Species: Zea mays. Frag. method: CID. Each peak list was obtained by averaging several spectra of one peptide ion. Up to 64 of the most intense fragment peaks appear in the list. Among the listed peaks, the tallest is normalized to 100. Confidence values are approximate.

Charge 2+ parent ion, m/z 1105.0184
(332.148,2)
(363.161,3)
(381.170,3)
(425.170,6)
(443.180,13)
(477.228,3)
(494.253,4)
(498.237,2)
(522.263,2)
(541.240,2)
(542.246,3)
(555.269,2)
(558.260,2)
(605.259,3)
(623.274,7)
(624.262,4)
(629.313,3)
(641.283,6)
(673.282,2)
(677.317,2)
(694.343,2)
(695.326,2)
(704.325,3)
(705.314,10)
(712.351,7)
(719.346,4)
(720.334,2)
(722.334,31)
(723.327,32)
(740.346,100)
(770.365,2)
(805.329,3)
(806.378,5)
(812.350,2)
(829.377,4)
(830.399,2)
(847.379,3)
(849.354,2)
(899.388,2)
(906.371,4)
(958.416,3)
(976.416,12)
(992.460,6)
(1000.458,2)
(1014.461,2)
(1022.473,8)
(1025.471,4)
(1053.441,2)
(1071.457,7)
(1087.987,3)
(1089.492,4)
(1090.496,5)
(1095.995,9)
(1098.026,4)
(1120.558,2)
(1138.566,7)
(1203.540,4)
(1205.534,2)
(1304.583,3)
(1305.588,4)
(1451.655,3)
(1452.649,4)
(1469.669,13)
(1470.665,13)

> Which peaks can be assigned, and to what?
381.17 = y(3) | 494.25 = y(4) | 770.37 = y(6) | 899.39 = y(7) | 1014.46 = y(8) | 1071.46 = y(9) | 1469.67 = y(13) | 443.18 = b(4) | 641.28 = b(6) | 740.35 = b(7) | 1025.47 = b(10) | 1138.57 = b(11) | 363.16 = y(3)-H2O | 477.23 = y(4)-NH3 | 1053.44 = y(9)-H2O | 1451.66 = y(13)-H2O | 1452.65 = y(13)-NH3 | 425.17 = b(4)-H2O | 623.27 = b(6)-H2O | 624.26 = b(6)-NH3 | 722.33 = b(7)-H2O | 723.33 = b(7)-NH3 | 1120.56 = b(11)-H2O | 712.35 = a(7) | 1096.00 = prec-H2O++ | 1470.67 = y(13) isotope

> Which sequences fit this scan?
EANQPTVPSTIGDEFEINTF
ID confidence: 99%

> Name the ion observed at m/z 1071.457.
For m/z 1071.457, the assignment is y(9): the last 9 residues (GDEFEINTF), charge 1+.

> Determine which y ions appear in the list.
y3, y4, y6, y7, y8, y9 and y13.

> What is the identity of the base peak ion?
At m/z 740.346: b(7), corresponding to the first 7 residues (EANQPTV), charge 1+.